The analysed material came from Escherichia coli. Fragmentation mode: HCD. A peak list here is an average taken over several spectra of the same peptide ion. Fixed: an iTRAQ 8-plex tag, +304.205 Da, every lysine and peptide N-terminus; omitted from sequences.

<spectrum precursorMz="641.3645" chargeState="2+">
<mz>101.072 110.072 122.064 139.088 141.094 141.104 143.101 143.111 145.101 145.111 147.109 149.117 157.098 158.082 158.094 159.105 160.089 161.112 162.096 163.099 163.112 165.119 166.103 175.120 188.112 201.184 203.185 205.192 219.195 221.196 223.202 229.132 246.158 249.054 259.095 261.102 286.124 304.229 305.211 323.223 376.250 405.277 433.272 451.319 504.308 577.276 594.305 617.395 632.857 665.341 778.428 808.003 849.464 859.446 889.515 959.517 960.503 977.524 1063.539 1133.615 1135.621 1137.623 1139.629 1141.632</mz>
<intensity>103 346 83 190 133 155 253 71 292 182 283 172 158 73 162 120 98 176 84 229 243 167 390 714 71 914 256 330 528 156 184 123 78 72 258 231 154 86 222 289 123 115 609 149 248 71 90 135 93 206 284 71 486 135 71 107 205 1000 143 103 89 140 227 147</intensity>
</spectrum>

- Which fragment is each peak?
  y(1) = 175.120, y(2) = 246.158, y(5) = 594.305, y(6) = 665.341, y(7) = 778.428, y(8) = 849.464, b(1) = 433.272, b(2) = 504.308, b(3) = 617.395, b(6) = 889.515, y(1)-17 = 158.094, y(2)-17 = 229.132, y(5)-17 = 577.276, a(1) = 405.277, parent-17^2 = 632.857, imm. Q = 101.072, intact tag = 305.211

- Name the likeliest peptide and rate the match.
  #1 QAIANSFAR (prob. 99%)